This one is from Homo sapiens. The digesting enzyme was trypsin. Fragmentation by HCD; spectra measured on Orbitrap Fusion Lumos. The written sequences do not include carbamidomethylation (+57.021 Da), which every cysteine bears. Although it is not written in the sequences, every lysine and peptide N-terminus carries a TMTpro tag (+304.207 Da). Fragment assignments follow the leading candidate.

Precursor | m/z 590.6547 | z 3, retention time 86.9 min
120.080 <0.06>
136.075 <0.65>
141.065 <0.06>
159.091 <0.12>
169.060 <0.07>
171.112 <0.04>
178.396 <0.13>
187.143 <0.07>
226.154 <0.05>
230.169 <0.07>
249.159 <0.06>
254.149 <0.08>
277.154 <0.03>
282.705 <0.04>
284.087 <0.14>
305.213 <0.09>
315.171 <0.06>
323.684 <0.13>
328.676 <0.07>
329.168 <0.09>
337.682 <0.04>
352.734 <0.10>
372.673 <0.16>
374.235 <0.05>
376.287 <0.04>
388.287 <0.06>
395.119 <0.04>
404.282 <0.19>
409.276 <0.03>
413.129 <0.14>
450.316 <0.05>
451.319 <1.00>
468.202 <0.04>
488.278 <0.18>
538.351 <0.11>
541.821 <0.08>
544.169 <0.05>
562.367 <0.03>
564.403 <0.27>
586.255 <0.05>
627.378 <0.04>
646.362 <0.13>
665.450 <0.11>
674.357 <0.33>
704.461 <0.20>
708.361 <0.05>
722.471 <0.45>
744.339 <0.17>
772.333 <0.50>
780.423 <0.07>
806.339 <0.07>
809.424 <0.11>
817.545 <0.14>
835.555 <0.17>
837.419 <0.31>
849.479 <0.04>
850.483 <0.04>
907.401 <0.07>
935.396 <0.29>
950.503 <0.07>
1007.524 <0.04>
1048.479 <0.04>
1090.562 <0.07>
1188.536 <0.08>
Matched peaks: 451.319 is y_1 +K; 564.403 is y_2 +I; 282.705 is y_2++; 665.450 is y_3 +T; 722.471 is y_4 +G; 835.555 is y_5 +L; 586.255 is b_2 +S(ph)N; 772.333 is b_3 +W; 935.396 is b_4 +Y; 1048.479 is b_5 +L; 704.461 is y_4-H2O; 352.734 is y_4-H2O++; 817.545 is y_5-H2O; 409.276 is y_5-H2O++; 488.278 is b_2-H3PO4; 674.357 is b_3-H3PO4; 837.419 is b_4-H3PO4; 950.503 is b_5-H3PO4; 1007.524 is b_6-H3PO4; 1188.536 is b_7-H2O; 744.339 is a_3; 907.401 is a_4; 171.112 is internal LG; 249.159 is internal YL-CO; 277.154 is internal YL; 136.075 is immonium Y; 159.091 is immonium W; 305.213 is cleaved tag
Possible peptides:
1. S(ph)NWYLGTIK, probability 99%
Chemical formula: C67[13C]14H127N14[15N]4O23P; Calculated mass: 1768.9410 Da; Bonds covered: 7 of 8; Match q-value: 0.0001; Protein: ATPase family AAA domain-containing protein 2 (ATAD2, Q6PL18); Residues: 1170-1178; Neutral mass: 1768.942 Da; Stretches of unproven order: S1-N2